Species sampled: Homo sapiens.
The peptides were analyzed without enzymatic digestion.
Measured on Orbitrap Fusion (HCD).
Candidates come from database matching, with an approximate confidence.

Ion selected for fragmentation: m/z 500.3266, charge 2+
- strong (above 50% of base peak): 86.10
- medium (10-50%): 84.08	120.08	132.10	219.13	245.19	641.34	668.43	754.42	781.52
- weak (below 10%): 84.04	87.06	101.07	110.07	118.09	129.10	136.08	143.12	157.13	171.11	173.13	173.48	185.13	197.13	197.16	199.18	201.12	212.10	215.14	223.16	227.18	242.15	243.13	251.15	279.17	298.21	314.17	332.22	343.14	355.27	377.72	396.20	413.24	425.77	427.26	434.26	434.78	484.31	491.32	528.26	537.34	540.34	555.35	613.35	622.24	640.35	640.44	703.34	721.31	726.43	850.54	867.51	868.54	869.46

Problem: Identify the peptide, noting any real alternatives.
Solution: KLLEAIISL
Chance of being right: 0.98

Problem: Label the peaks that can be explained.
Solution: 84.04 [immonium E-H2O], 84.08 [immonium K-NH3], 86.10 [immonium L/I], 132.10 [y_1], 157.13 [AI-CO internal], 185.13 [AI internal], 199.18 [LL-CO internal], 201.12 [y_2-H2O], 215.14 [LE-CO internal], 219.13 [y_2], 227.18 [LL internal], 243.13 [LE internal], 298.21 [AII internal], 314.17 [LEA internal], 332.22 [y_3], 355.27 [b_3], 425.77 [b_8-H2O++], 427.26 [LLEA internal], 434.78 [b_8++], 484.31 [b_4], 491.32 [precursor-H2O++], 537.34 [b_5-H2O], 555.35 [b_5], 640.44 [a_6], 668.43 [b_6], 781.52 [b_7], 850.54 [b_8-H2O], 868.54 [b_8]

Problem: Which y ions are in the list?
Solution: y1, y2 and y3.

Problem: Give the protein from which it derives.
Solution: U3 small nucleolar RNA-associated protein 14 homolog C (UTP14C, Q5TAP6), residues 44 to 52.